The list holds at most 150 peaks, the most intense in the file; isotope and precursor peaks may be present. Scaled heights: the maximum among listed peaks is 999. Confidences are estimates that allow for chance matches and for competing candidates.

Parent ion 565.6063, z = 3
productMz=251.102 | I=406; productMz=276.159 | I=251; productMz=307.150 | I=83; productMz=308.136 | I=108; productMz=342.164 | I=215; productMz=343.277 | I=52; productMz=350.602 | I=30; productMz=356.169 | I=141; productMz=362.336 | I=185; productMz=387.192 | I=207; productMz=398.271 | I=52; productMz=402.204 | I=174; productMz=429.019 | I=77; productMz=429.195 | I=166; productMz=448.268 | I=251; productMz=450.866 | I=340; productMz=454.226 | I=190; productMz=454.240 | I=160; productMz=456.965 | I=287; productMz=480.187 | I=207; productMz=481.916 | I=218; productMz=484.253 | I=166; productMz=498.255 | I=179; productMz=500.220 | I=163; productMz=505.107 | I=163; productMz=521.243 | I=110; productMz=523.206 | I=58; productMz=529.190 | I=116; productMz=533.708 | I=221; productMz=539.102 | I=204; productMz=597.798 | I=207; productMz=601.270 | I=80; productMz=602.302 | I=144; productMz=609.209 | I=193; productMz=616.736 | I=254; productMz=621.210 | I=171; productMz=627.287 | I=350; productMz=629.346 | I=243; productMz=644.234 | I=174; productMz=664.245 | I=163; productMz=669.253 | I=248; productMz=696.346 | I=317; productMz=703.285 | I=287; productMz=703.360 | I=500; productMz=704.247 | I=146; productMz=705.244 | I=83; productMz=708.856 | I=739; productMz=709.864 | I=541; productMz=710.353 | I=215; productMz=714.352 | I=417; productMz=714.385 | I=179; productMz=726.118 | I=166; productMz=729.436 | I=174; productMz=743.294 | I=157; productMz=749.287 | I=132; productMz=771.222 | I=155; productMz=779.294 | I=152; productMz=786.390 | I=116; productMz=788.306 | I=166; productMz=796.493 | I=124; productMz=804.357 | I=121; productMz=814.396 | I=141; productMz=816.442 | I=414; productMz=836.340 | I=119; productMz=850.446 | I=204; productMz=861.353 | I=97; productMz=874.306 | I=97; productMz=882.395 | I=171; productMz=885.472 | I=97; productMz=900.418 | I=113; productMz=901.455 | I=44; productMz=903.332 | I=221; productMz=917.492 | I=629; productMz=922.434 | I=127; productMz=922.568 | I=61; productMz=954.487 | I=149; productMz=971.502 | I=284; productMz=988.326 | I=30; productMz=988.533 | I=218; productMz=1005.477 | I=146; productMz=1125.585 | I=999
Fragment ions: y10 (1125.585), y13(2+) (708.856), y8 (917.492), y6 (703.360), y7 (816.442), a2 (251.102), y9-17 (971.502), y9 (988.533), int. FHA (356.169), b8-18 (861.353)
Peptide matches:
#1 DYSGFHATIADLQEK	99%
Chemical formula: C75H111N19O26
Calculated monoisotopic mass: 1693.7948 Da
Precursor error: +1.4 ppm
Backbone bonds with an ion: 6 of 14

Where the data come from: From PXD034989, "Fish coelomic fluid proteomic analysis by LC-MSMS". enzyme=trypsin. Instrument | timsTOF Pro.